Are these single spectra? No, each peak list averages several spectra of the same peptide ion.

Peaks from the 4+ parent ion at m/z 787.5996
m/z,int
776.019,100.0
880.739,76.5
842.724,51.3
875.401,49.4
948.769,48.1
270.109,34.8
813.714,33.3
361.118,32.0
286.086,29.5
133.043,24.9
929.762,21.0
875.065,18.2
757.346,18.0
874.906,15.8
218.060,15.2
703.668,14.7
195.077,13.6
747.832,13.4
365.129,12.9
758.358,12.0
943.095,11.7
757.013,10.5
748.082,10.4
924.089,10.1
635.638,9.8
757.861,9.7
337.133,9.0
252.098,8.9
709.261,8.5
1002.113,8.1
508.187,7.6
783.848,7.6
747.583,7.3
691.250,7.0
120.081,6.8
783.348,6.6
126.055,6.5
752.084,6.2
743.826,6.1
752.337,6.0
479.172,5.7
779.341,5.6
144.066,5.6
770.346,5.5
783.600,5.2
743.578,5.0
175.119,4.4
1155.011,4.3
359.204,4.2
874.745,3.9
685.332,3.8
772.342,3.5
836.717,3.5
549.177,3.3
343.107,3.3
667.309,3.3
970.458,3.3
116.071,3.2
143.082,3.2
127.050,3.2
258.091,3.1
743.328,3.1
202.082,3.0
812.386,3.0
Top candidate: (+42.01)-TC(+57.02)GFNSIGC(+57.02)GFRPGNFSC(+57.02)VSAC(+57.02)GPRPSR (confidence 0.99)
Molecular formula: C130H199N43O41S4 | Explained intensity: 69% | Protein: Keratin, type II cuticular Hb3 (KRT83, P78385) | Position in protein: 2-29
Peaks accounted for: 776.019 (y21³⁺), 880.739 (y24³⁺), 842.724 (y23³⁺), 948.769 (y26³⁺), 813.714 (y22³⁺), 361.118 (b3), 286.086 (b2-H2O), 133.043 (imm. C(cam)), 929.762 (y25³⁺), 757.346 (y20³⁺ 13C), 874.906 (y16²⁺), 218.060 (int C(+57.02)G), 703.668 (y19³⁺), 365.129 (int C(+57.02)GF), 757.013 (y20³⁺), 635.638 (y17³⁺), 709.261 (b6), 1002.113 (y27³⁺), 508.187 (b4), 783.848 (p-NH3⁴⁺ 13C2), 691.250 (b6-H2O), 120.081 (imm. F), 783.348 (p-NH3⁴⁺), 479.172 (int C(+57.02)GFN), 144.066 (b1), 783.600 (p-NH3⁴⁺ 13C), 175.119 (y1), 1155.011 (y21-NH3²⁺), 359.204 (y3), 343.107 (b3-H2O), 667.309 (y12²⁺), 970.458 (y9-NH3), 116.071 (a1), 202.082 (int NS), 812.386 (y7-NH3)

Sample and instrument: Source species: Homo sapiens. Frag. method: HCD.